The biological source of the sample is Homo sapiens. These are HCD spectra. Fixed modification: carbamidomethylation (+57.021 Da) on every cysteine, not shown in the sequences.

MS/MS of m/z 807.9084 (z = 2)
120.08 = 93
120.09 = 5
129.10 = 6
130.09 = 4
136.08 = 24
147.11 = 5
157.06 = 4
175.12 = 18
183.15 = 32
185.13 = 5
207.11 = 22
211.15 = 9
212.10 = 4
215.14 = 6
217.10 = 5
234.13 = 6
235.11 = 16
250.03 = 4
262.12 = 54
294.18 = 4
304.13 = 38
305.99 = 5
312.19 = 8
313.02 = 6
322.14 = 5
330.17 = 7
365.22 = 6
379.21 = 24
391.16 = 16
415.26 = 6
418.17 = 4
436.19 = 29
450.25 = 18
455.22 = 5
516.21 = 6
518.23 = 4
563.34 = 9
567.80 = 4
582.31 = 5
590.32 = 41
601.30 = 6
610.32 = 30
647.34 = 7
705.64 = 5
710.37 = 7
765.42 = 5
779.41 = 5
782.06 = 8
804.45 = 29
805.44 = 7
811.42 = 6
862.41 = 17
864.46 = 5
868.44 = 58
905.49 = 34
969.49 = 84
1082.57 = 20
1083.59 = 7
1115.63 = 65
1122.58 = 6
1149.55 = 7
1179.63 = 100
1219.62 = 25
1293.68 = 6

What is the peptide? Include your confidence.
SSFNPITGTM[+15.9949]LAGFR
Match probability: 98%
Other possibilities: nothing close

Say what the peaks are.
120.08 imm F, 157.06 b2-H2O, 175.12 y1, 183.15 int PI-CO, 185.13 int LA, 207.11 int SF-CO, 211.15 int PI, 212.10 int NP, 215.14 int IT, 217.10 int SF-H2O, 234.13 int FN-CO, 235.11 int SF, 262.12 int FN, 294.18 int PIT-H2O, 304.13 b3-H2O, 312.19 int PIT, 322.14 b3, 379.21 y3, 418.17 b4-H2O, 436.19 b4, 450.25 y4, 516.21 b5-NH3, 563.34 y5, 590.32 y11 2+, 647.34 y12 2+, 710.37 y6, 811.42 y7, 868.44 y8, 905.49 y9-CH4SO, 969.49 y9, 1082.57 y10, 1115.63 y11-CH4SO, 1179.63 y11, 1293.68 y12

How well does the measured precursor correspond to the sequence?
Against the calculated m/z of 807.9009, the error is +9.3 ppm.

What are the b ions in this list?
b3 and b4.